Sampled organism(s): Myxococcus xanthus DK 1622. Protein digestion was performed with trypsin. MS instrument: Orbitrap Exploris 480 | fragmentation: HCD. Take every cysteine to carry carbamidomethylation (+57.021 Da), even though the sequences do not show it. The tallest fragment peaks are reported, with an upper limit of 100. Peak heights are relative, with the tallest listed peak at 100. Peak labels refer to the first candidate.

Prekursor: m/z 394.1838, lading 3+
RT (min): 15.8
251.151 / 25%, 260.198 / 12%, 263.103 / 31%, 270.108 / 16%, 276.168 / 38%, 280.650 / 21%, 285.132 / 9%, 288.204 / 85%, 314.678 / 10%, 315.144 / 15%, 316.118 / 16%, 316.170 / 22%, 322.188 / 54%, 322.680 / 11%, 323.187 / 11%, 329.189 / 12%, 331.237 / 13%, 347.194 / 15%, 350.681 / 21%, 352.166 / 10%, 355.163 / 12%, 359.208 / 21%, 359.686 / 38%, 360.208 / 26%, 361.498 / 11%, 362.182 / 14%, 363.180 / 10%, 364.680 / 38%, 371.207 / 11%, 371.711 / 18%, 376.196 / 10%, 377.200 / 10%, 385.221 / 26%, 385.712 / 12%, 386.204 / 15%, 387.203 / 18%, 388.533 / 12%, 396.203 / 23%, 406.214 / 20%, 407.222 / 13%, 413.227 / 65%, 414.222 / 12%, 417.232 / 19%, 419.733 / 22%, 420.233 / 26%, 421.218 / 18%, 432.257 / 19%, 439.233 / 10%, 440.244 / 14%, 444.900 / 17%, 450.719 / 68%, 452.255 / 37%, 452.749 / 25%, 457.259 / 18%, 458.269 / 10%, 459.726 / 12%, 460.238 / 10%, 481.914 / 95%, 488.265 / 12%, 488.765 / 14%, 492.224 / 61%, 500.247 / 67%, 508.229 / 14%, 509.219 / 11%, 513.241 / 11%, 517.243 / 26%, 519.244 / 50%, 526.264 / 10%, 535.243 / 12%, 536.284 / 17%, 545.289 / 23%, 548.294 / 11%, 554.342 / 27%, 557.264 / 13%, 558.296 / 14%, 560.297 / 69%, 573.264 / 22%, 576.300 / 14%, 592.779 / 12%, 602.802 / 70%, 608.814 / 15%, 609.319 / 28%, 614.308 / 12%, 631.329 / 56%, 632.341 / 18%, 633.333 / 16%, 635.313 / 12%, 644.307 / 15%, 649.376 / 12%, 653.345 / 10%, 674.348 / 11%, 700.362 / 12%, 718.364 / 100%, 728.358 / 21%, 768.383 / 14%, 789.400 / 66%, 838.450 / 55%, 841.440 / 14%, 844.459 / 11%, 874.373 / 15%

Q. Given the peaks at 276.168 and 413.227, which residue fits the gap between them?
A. The spacing comes out at 137.059. That corresponds to histidine (H), residue mass 137.059.

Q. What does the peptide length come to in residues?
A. 10 residues.

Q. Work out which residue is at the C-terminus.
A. Arginine, R.

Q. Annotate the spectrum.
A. 276.17 y2; 413.23 y3; 560.30 y4; 280.65 y4++; 631.33 y5; 316.17 y5++; 718.36 y6; 359.69 y6++; 789.40 y7; 459.73 y8++; 517.24 y9++; 263.10 b2; 396.20 y3-NH3; 614.31 y5-NH3; 700.36 y6-H2O; 350.68 y6-H2O++; 386.20 y7-H2O++; 450.72 y8-H2O++; 508.23 y9-H2O++

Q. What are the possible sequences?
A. FDEASAFHTR
How sure: very strong